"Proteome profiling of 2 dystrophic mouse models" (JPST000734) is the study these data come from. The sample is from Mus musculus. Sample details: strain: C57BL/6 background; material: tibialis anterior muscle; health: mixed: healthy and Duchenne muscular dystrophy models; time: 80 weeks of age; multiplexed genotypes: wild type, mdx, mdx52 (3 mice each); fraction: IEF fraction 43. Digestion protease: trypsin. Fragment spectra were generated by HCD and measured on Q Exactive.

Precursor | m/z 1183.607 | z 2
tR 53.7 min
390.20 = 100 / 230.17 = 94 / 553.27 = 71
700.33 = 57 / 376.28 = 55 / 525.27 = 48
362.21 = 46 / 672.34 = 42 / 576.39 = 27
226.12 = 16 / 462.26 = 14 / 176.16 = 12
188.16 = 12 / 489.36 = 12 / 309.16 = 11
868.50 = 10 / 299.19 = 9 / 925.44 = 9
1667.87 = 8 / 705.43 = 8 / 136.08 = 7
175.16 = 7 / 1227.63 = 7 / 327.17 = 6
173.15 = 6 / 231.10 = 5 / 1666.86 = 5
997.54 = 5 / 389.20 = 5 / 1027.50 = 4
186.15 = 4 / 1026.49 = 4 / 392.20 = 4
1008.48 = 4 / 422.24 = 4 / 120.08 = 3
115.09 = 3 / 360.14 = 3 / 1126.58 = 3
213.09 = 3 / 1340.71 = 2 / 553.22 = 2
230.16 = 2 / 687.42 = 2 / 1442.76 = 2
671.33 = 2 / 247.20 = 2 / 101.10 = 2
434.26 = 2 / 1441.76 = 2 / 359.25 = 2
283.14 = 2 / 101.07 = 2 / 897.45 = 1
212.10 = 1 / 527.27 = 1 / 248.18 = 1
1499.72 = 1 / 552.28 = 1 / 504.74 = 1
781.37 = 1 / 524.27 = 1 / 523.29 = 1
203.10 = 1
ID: [+229.1629]-C[+57.0215]YFPQTITQ[+0.9840]EYESIK[+229.1629]
Conf.: 99%
Chemical formula: C102[13C]8H166N20[15N]2O33S | Monoisotopic mass: 2365.1917 Da | Matched intensity: 87% | Backbone bonds with an ion: 13 of 14 | From protein: Nebulin (Neb, A0A571BF58) | Position in protein: 711-725 | Taxon: Mus musculus | Neutral mass: 2365.199 Da
Peaks accounted for: 101.07 is imm. Q, 120.08 is imm. F, 136.08 is imm. Y, 203.10 is internal TQ[+0.9840]-CO, 213.09 is internal TQ[+0.9840]-H2O, 226.12 is internal PQ, 230.17 is intact tag, 231.10 is internal TQ[+0.9840], 309.16 is internal PQT-H2O, 327.17 is internal PQT, 359.25 is y(1)-NH3+, 360.14 is internal TQ[+0.9840]E, 362.21 is a(1)+, 376.28 is y(1)+, 390.20 is b(1)+, 489.36 is y(2)+, 525.27 is a(2)+, 553.27 is b(2)+, 576.39 is y(3)+, 672.34 is a(3)+, 687.42 is y(4)-H2O+, 700.33 is b(3)+, 705.43 is y(4)+, 868.50 is y(5)+, 897.45 is a(5)+, 925.44 is b(5)+, 997.54 is y(6)+, 1008.48 is b(6)-H2O+, 1026.49 is b(6)+, 1027.50 is b(6)+ iso1, 1126.58 is y(7)+, 1227.63 is y(8)+, 1340.71 is y(9)+, 1441.76 is y(10)+, 1442.76 is y(10)+ iso1, 1666.86 is y(12)+, 1667.87 is y(12)+ iso1